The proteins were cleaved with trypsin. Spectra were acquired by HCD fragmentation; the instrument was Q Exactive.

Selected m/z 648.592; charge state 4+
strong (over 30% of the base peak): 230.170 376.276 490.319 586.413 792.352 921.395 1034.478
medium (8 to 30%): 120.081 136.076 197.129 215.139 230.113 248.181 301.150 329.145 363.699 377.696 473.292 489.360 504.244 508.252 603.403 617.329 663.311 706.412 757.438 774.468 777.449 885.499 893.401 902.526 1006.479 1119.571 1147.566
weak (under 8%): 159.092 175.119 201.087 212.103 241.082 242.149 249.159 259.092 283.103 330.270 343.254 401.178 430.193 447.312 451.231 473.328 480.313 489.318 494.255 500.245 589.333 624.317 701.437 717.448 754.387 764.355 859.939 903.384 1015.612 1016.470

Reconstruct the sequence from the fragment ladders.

The precursor ion at m/z 648.592 carries charge 4+, so its neutral mass is 2590.339 Da.

y fragments, read from the C-terminus, starting with one water and one proton (19.018):
y1 376.276: +357.258 = K(+229.16)
y2 490.319: +114.043 = N
y3 603.403: +113.084 = L/I
y4 717.448: +114.045 = N
y5 774.468: +57.020 = G
y6 902.526: +128.058 = Q
y7 1015.612: +113.086 = L/I
Interval from the last y ion to the full peptide (MH+): 1575.73 = a gap (residues unknown)

In the b series, reading runs from the N-terminus and begins at a proton (1.007):
b 401.178: +400.171 = a gap (residues unknown)
b 500.245: +99.067 = V
b 663.311: +163.066 = Y
b 792.352: +129.041 = E
b 921.395: +129.043 = E
b 1034.478: +113.083 = L/I
b 1147.566: +113.088 = L/I

Between the cleavages of b 1147.566 and y 1015.612, by the precursor mass: 429.18 = a gap (residues unknown)

These steps get as far as <gap 400.171>VYEELL<gap 429.18>LQGNLNK(tmt), leaving the gaps open. L is written for L/I.

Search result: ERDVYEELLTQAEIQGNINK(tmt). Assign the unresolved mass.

400.171: ERD, 400.171 by calculation
429.18: TQAE, 429.186 by calculation
Whole peptide: calculated 2590.344 Da, measured 2590.339.

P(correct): 0.99
Fragment matches: Imm-Y 136.076, int. LT-H2O 197.129, int. AE 201.087, int. TQ-H2O 212.103, int. LT 215.139, int. TQ 230.113, whole tag 230.170, int. EE-H2O 241.082, int. IQ 242.149, int. EE 259.092, int. TQA 301.150, int. QAE 329.145, y(1) 376.276, b(3) 401.178, int. TQAE 430.193, y(2)-NH3 473.292, y(2) 490.319, b(4) 500.245, y(3) 603.403, b(5) 663.311, y(4) 717.448, y(5)-NH3 757.438, a(6) 764.355, y(5) 774.468, b(6) 792.352, y(6)-NH3 885.499, a(7) 893.401, y(6) 902.526, b(7)-H2O 903.384, b(7) 921.395, a(8) 1006.479, y(7) 1015.612, b(8)-H2O 1016.470, b(8) 1034.478, a(9) 1119.571, b(9) 1147.566